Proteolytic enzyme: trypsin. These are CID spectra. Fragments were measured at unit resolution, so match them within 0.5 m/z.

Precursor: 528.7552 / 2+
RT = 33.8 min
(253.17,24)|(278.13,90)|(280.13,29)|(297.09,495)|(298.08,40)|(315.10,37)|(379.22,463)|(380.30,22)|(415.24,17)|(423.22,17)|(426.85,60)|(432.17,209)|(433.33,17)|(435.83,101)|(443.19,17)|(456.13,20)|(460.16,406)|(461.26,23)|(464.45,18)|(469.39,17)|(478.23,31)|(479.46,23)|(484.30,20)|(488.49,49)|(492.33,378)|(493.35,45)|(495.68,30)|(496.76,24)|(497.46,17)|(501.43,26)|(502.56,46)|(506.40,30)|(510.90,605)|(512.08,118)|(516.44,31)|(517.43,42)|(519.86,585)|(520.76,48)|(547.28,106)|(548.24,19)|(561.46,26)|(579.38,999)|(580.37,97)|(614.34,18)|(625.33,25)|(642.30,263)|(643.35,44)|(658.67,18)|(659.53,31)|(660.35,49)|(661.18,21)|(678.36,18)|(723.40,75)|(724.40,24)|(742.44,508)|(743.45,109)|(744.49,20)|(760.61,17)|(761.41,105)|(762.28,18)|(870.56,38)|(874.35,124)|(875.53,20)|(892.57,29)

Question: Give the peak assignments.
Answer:
278.13,y2+ +MK
379.22,y3+ +T
492.33,y4+ +I
579.38,y5+ +S
742.44,y6+ +Y
870.56,y7+ +Q
435.83,y7++
315.10,b3+ +EGQ
478.23,b4+ +Y
678.36,b6+ +SI
297.09,b3-H2O+
460.16,b4-H2O+
547.28,b5-H2O+
660.35,b6-H2O+
761.41,b7-H2O+
519.86,parent-H2O++
380.30,y3+ iso1
493.35,y4+ iso1
580.37,y5+ iso1
661.18,b6-H2O+ iso1
743.45,y6+ iso1

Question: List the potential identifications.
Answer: EGQYSITMK
Certainty: almost certain, 99%

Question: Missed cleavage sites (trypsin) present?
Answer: Zero missed sites.

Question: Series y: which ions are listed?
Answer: y2, y3, y4, y5, y6 and y7.

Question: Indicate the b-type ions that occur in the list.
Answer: b3, b4 and b6.